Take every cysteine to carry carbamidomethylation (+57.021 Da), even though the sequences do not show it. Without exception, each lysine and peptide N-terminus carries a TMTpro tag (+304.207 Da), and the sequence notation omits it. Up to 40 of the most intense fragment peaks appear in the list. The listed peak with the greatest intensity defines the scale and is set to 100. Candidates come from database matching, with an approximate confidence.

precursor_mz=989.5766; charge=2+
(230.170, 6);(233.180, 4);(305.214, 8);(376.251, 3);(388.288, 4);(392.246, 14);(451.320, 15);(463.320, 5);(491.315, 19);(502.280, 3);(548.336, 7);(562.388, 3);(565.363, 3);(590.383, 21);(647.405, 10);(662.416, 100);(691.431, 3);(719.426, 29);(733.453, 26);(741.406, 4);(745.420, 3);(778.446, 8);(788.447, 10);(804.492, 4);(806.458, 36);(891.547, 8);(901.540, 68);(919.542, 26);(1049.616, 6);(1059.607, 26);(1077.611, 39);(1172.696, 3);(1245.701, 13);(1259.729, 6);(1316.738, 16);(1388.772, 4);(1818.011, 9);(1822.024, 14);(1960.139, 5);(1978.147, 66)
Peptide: SVVESIASPAAPNK - 99%
Mods: only the fixed ones
Chemical formula: C75[13C]14H150N18[15N]4O27
Calculated monoisotopic mass: 1977.1392 Da
Share of listed intensity explained: 89%
Backbone bonds with an ion: 12 of 13
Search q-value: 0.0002
Protein: Serine/threonine-protein kinase PAK 3 (Pak3, Q62829)
Location: 205-218
Protein's organism: Rattus norvegicus
Neutral mass: 1977.139 Da
Order taken from the database: A7-S8
Fragment matches: 662.416 (y_3) | 901.540 (y_6) | 1978.147 (p) | 1077.611 (b_8) | 806.458 (b_5) | 719.426 (b_4) | 919.542 (b_6) | 733.453 (y_4) | 1059.607 (y_8) | 590.383 (b_3) | 491.315 (b_2) | 1316.738 (b_11) | 451.320 (y_1) | 392.246 (b_1) | 1245.701 (b_10) | 788.447 (b_5-H2O) | 305.214 (cleaved tag) | 891.547 (a_6) | 548.336 (y_2-NH3) | 1259.729 (y_10) | 1049.616 (a_8) | 463.320 (a_2) | 1388.772 (y_11) | 804.492 (y_5) | 565.363 (y_2) | 1172.696 (y_9) | 691.431 (a_4) | 562.388 (a_3)

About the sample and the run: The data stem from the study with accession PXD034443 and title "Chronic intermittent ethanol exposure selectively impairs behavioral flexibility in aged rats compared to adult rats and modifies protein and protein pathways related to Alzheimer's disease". Taxon: Rattus norvegicus. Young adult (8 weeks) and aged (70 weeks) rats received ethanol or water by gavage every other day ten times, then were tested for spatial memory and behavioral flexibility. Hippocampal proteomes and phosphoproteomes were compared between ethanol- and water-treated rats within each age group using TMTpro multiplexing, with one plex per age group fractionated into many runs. Experimental condition: material: hippocampus; time: aged (70 weeks old at start); tmt mix: ethanol gavage and water gavage rats; fraction: 6. Proteolytic enzyme: trypsin. Spectra were acquired on Q Exactive HF.